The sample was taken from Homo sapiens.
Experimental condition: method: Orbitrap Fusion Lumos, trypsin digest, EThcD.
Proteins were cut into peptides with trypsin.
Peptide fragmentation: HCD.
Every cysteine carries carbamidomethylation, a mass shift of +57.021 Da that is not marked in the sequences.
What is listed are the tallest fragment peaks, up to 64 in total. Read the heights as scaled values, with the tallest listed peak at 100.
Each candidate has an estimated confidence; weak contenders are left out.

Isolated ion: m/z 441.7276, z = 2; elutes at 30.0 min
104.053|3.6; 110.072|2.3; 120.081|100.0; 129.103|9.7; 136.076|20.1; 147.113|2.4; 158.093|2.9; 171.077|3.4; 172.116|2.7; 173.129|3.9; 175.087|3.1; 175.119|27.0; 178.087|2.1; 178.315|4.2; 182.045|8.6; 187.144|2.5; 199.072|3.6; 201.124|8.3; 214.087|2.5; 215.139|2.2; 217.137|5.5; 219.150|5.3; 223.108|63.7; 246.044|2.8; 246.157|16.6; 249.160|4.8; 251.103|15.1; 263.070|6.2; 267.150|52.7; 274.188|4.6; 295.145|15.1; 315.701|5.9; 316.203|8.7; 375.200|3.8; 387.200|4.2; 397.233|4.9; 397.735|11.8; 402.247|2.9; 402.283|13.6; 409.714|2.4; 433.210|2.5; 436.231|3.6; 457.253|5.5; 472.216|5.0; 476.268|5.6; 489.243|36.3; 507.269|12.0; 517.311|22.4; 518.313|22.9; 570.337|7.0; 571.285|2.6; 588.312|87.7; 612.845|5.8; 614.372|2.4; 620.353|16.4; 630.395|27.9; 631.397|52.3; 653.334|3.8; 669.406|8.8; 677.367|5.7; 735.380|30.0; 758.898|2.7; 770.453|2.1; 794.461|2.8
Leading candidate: FFVNEAR
Probability correct: 0.99
Could also be: none close
Mass error: +1.2 ppm
Explained intensity: 45%
Bonds covered: 6 of 6
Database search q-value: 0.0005
Protein match: Gamma-glutamyl hydrolase (GGH, Q92820)
Location: 274-280
Organism: Homo sapiens
Precursor neutral mass: 881.441 Da
Peptide ends: one end was not made by the enzyme
Residues the ladder does not order: none
Interpreted peaks:
- immonium F, 120.081
- y5, 588.312
- a2, 267.150
- y4, 489.243
- y6, 735.380
- y1, 175.119
- y2, 246.157
- b2, 295.145
- y4-NH3, 472.216
- y3, 375.200
- y1-NH3, 158.093
- y5-NH3, 571.285